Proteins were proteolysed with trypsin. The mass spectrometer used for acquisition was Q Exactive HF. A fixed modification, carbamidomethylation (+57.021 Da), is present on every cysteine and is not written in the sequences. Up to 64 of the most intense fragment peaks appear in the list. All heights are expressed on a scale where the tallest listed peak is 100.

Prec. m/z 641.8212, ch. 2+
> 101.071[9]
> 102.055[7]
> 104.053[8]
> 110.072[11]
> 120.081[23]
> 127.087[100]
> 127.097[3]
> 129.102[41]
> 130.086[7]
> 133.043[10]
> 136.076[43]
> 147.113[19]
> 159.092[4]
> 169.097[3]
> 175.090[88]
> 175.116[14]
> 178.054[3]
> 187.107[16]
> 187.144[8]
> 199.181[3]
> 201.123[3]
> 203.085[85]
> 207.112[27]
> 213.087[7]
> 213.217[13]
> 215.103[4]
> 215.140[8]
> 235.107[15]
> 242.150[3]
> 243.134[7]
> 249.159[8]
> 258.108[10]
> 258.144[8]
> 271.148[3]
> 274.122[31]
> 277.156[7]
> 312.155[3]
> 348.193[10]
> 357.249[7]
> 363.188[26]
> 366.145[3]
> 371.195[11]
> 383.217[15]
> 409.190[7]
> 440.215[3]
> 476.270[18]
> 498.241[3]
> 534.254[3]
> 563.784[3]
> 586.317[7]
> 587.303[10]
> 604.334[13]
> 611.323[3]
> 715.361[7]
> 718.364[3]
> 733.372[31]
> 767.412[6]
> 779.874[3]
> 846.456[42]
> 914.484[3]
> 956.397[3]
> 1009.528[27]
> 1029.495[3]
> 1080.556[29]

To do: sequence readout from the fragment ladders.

Converting the precursor at m/z 641.8212 (2+) to neutral mass gives 1281.628 Da.

y ions in order from the C-terminus, measured from water plus a proton (19.018):
y1 147.113: +128.095 = K
y3 363.188: +216.075 = maybe D + T, or E + S; order not shown
y4 476.270: +113.082 = L/I
y5 604.334: +128.064 = Q
y6 733.372: +129.038 = E
y7 846.456: +113.084 = L/I
y8 1009.528: +163.072 = Y
y9 1080.556: +71.028 = A
The last y ion falls 202.08 short of MH+, which corresponds to maybe A + M, or T + T; order not shown

b series read N-terminus first; origin at a proton (1.007):
b2 203.085: +202.078 = maybe A + M, or D + S, or T + T; order not shown
b3 274.122: +71.037 = A

That gives [202.078]AYLEQL[216.075]K; these steps do not settle the rest. L stands for leucine or isoleucine, which have the same mass.

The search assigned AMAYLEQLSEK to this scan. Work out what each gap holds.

202.078 = AM (calculated 202.078)
216.075 = SE (calculated 216.075)
The peptide's calculated mass is 1281.627 Da.

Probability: 0.99
What each peak is:
101.071 imm. Q
102.055 imm. E
104.053 imm. M
129.102 y(1)-H2O
130.086 y(1)-NH3
136.076 imm. Y
147.113 y(1)
175.090 a(2)
201.123 internal-LS
203.085 b(2)
207.112 internal-AY-CO
215.140 internal-LE-CO
235.107 internal-AY
242.150 internal-QL
243.134 internal-LE
249.159 internal-YL-CO
258.108 internal-EQ
258.144 y(2)-H2O
274.122 b(3)
277.156 internal-YL
348.193 internal-AYL
363.188 y(3)
366.145 internal-MAY
371.195 internal-LEQ
476.270 y(4)
534.254 internal-YLEQ
586.317 y(5)-H2O
587.303 y(5)-NH3
604.334 y(5)
715.361 y(6)-H2O
733.372 y(6)
846.456 y(7)
1009.528 y(8)
1080.556 y(9)